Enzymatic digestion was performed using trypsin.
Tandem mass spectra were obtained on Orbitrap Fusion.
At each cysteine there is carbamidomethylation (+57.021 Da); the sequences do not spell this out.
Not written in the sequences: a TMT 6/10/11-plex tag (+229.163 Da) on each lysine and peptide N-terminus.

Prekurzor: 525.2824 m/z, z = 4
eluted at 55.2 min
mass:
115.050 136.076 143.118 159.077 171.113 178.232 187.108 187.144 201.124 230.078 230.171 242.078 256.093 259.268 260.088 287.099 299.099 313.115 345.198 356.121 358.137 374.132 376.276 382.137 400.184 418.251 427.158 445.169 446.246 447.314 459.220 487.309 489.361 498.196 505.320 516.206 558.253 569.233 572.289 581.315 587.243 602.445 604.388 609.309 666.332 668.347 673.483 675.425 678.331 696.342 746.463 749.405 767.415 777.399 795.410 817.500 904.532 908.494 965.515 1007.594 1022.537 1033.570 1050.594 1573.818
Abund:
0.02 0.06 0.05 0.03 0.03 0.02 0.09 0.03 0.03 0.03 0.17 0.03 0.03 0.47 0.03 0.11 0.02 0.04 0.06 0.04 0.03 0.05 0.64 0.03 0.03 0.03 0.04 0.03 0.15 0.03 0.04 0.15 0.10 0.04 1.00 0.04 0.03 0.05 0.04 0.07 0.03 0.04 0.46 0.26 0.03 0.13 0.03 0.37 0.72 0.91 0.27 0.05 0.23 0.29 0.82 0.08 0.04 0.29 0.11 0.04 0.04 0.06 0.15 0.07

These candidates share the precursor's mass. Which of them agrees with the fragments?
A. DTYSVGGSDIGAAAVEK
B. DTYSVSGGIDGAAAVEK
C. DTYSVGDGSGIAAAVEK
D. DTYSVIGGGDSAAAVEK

Option D, DTYSVIGGGDSAAAVEK. A count of matched b and y ions gives 11 for A, 11 for B, 11 for C and 15 for D.

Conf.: high, 99%
Annotation: 505.32: y2; 696.34: b4; 795.41: b5; 678.33: b4-H2O; 376.28: y1; 604.39: y3; 675.43: y4; 777.40: b5-H2O; 908.49: b6; 746.46: y5; 609.31: b3; 767.42: a5; 230.17: whole tag; 487.31: y2-H2O; 446.25: b2; 668.35: a4; 965.52: b7; 287.10: internal GGGD; 187.11: internal SV; 817.50: y6; 581.32: a3; 345.20: b1; 136.08: imm. Y; 143.12: internal IG-CO; 1022.54: b8; 904.53: y7; 171.11: internal IG; 418.25: a2; 242.08: internal GDS-H2O; 230.08: internal GGD; 260.09: internal GDS; 159.08: internal SA; 115.05: internal GG